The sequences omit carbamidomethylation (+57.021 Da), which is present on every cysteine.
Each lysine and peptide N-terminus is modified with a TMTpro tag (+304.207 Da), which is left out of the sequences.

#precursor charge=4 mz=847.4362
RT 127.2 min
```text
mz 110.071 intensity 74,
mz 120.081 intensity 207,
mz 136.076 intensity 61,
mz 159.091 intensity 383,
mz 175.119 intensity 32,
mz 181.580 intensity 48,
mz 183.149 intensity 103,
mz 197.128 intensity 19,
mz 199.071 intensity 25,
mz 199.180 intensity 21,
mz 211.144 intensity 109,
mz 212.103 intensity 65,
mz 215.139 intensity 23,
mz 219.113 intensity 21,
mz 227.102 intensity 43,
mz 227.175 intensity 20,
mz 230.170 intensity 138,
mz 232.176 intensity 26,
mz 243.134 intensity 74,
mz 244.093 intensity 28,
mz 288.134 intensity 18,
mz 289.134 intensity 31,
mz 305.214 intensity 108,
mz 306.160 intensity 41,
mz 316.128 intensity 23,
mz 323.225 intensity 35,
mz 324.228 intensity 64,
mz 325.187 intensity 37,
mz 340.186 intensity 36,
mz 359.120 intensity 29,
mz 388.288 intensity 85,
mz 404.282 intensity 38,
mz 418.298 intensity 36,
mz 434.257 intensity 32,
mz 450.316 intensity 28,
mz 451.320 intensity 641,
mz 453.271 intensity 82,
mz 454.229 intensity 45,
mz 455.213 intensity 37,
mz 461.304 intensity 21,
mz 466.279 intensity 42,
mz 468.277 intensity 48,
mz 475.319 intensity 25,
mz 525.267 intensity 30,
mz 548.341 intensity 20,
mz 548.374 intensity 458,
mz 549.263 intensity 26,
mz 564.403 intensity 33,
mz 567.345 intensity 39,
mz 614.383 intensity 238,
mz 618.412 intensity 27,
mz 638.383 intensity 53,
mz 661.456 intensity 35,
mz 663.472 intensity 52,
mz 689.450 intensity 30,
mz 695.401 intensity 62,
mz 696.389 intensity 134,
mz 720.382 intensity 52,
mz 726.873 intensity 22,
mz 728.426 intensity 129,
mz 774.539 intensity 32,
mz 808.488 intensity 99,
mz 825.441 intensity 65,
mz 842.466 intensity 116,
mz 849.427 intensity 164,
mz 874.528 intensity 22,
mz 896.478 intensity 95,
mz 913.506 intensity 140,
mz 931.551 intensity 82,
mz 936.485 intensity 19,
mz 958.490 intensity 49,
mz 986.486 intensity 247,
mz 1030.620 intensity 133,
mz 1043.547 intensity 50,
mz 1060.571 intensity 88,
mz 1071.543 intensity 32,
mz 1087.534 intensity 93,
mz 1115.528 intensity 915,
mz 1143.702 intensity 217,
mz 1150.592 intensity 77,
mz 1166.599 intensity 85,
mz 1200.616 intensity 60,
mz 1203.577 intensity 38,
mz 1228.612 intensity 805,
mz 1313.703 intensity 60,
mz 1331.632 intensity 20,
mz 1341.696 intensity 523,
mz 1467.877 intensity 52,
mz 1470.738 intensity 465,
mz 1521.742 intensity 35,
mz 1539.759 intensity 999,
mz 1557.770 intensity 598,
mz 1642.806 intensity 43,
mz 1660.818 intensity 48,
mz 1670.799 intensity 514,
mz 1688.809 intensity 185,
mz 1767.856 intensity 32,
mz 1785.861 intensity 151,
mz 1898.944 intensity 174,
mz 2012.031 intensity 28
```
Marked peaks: [(451.32, "y1 +K"), (614.38, "y2 +Y"), (728.43, "y3 +N"), (842.47, "y4 +N"), (913.51, "y5 +A"), (1060.57, "y6 +F"), (434.26, "b1 +E"), (720.38, "b4 +TGQ"), (849.43, "b5 +E"), (986.49, "b6 +H"), (1115.53, "b7 +E"), (1228.61, "b8 +L"), (1341.70, "b9 +I"), (1470.74, "b10 +E"), (1557.77, "b11 +S"), (1688.81, "b12 +M"), (1785.86, "b13 +P"), (1898.94, "b14 +L"), (2012.03, "b15 +L"), (825.44, "y4-NH3"), (896.48, "y5-NH3"), (1043.55, "y6-NH3"), (1071.54, "y15-NH3++"), (549.26, "b7-H2O++"), (726.87, "b10-H2O++"), (1539.76, "b11-H2O"), (1670.80, "b12-H2O"), (1767.86, "b13-H2O"), (958.49, "a6"), (1087.53, "a7"), (1200.62, "a8"), (1313.70, "a9"), (1660.82, "a12"), (183.15, "int(PL-CO)"), (199.18, "int(LI-CO)"), (211.14, "int(PL)"), (215.14, "int(EL-CO)"), (219.11, "int(FA)"), (227.18, "int(LI)"), (243.13, "int(EL)"), (288.13, "int(EW-CO)"), (316.13, "int(EW)"), (324.23, "int(PLL)"), (453.27, "int(PLLE)"), (110.07, "Imm-H"), (120.08, "Imm-F"), (136.08, "Imm-Y"), (159.09, "Imm-W"), (305.21, "intact tag")]
Plausible peptides:
1) ETGQEHELIESMPLLEWFANNYK (99%)
Modifications: only the fixed ones; Theoretical neutral mass: 3385.7150 Da; Explained intensity: 76%; Bond coverage: 19 of 22; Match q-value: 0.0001; Order not fixed by the main ion series: T2-Q4, E16-W17

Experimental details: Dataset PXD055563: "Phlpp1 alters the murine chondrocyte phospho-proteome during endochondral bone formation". The sample was taken from Mus musculus. Recorded for this sample: material: chondrocytes; extract: total protein (unenriched); fraction: 08. Proteins were cut into peptides with trypsin. Tandem mass spectra were obtained on Orbitrap Fusion Lumos.